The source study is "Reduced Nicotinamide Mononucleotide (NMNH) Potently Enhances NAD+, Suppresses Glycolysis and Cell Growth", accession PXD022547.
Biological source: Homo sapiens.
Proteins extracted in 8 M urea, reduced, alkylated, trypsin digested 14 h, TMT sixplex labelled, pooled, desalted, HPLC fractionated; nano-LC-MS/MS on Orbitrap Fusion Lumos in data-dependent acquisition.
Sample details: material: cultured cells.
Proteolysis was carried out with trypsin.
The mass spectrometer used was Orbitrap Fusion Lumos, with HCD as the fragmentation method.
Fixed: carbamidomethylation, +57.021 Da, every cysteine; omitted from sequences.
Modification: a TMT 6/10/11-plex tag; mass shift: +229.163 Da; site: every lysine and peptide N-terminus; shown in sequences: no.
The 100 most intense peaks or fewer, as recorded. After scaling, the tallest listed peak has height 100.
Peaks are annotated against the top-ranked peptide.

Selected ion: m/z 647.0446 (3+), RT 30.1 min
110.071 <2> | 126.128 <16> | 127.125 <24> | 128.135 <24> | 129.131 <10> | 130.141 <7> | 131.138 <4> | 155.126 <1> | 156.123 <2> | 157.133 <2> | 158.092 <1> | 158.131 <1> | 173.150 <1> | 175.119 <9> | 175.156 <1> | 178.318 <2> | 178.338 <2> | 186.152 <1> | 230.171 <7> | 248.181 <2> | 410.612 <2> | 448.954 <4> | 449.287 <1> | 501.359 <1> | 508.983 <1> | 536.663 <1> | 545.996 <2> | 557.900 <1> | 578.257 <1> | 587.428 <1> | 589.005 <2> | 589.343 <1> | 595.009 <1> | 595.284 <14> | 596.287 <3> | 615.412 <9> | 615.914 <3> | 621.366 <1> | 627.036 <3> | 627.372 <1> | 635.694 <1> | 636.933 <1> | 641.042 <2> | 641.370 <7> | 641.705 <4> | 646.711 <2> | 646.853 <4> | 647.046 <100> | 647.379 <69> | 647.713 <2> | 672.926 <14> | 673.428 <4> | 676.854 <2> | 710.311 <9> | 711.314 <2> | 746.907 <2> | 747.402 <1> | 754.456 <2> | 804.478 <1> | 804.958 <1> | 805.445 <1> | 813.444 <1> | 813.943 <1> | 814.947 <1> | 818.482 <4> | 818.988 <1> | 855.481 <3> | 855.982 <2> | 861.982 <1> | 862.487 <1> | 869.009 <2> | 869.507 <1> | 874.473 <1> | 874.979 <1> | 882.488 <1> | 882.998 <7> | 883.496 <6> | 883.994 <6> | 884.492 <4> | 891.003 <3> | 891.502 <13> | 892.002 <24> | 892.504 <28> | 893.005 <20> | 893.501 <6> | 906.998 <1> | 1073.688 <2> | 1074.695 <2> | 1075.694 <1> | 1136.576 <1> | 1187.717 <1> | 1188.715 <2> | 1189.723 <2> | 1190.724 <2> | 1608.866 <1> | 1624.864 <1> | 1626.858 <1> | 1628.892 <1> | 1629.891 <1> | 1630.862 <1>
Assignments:
126.13,reporter
127.13,reporter
128.14,reporter
129.13,reporter
130.14,reporter
131.14,reporter
158.09,y1-NH3
175.12,y1
230.17,cleaved tag
501.36,b3 2+
557.90,b4 2+
578.26,y4-NH3
587.43,b1
595.28,y4
596.29,y4 iso1
615.41,b5 2+
615.91,b5 2+ iso1
641.04,parent-H2O 3+
641.37,parent-NH3 3+
641.71,parent-NH3 3+ iso1
647.05,parent 3+
647.38,parent 3+ iso1
647.71,parent 3+ iso2
672.93,b6 2+
673.43,b6 2+ iso1
676.85,y9 2+
710.31,y5
711.31,y5 iso1
754.46,b7 2+
818.48,b8 2+
818.99,b8 2+ iso1
883.00,b9 2+
883.50,b9 2+ iso1
883.99,b9 2+ iso2
884.49,b9 2+ iso3
Top candidate: KGKLDDYQER
Confidence: high, 99%
Formula: C77[13C]12H146N19[15N]3O25
Monoisotopic mass: 1938.1143 Da
Precursor mass error: -1.2 ppm
Intensity explained: 68%
Cleavages seen: 8 of 9
From protein: Caprin-1 (CAPRIN1, Q14444)
Residues whose order the peaks leave open: G2-K3